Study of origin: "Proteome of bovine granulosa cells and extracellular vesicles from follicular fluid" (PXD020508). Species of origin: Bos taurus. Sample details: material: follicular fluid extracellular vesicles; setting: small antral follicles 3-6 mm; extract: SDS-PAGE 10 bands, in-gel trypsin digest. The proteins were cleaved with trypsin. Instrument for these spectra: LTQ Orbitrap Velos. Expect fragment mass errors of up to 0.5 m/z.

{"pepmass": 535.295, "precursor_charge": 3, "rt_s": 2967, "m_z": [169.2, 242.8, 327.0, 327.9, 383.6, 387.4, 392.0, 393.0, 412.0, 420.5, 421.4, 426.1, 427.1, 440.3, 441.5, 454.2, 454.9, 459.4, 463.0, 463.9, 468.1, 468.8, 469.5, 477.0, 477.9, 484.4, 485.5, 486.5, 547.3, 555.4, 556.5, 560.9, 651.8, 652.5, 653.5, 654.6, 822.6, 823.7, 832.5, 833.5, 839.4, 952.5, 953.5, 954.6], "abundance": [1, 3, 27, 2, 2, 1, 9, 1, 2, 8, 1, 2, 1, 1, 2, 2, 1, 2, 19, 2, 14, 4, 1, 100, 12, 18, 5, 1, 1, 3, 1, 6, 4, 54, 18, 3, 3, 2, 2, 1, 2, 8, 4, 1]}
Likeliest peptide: C[Propionamide]KVHNEGLPAPIVR, probability 0.65; or none of these, probability 0.35
What each peak is:
477.0,b8^2+
652.5,y6
327.0,y6^2+
484.4,y4
392.0,b6^2+
952.5,b8
420.5,b7^2+
560.9,b10^2+
485.5,y4 13C
953.5,b8 13C
242.8,y4^2+
555.4,y5
822.6,y8
383.6,y7^2+
823.7,y8 13C
839.4,b7
556.5,y5 13C